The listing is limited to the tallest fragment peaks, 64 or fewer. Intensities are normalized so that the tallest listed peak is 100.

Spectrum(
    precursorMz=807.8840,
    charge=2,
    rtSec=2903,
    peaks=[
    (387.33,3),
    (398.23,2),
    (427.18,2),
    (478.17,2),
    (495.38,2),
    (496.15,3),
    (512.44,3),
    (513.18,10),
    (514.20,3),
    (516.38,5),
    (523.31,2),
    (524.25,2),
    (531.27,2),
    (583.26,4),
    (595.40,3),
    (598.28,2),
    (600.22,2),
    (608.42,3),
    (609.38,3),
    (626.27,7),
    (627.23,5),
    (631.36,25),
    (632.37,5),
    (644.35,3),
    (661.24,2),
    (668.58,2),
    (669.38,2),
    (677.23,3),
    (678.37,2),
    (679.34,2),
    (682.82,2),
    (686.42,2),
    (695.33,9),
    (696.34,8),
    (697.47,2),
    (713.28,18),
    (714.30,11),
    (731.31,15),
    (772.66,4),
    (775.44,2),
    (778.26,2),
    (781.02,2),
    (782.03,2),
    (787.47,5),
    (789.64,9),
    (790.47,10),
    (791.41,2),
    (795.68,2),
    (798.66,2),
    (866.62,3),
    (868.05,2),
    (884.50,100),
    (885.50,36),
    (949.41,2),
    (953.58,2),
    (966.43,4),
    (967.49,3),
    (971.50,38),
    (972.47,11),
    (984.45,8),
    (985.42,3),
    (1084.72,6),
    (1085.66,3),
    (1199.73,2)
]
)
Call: ENGDDLSPGVN(deam)ELVR
Confidence: 99%
Calculated monoisotopic mass: 1613.7533 Da; Precursor mass error: +0.1 ppm; Bonds covered: 8 of 14; Protein match: DNA-directed RNA polymerase subunit beta (rpoB, Q18CF1); Precursor neutral mass: 1613.753 Da; Order not fixed by the main ion series: E1-D4, G9-V10, L13-R15
Fragment assignments:
m/z 387.33: y3
m/z 513.18: b5-H2O
m/z 516.38: y4
m/z 626.27: b6-H2O
m/z 631.36: y5
m/z 632.37: y5 isotope
m/z 644.35: b6
m/z 713.28: b7-H2O
m/z 731.31: b7
m/z 787.47: y7
m/z 884.50: y8
m/z 885.50: y8 isotope
m/z 966.43: b10-H2O
m/z 971.50: y9
m/z 972.47: y9 isotope
m/z 984.45: b10
m/z 985.42: b10 isotope
m/z 1084.72: y10
m/z 1085.66: y10 isotope
m/z 1199.73: y11

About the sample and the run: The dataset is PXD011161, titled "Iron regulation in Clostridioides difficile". Sample organism: Clostridioides difficile 050-P50-2011. Proteolysis was carried out with trypsin. The instrument in this experiment was LTQ Orbitrap Elite; ions were fragmented by CID. Fragment masses are of low resolution, good to about 0.5 m/z.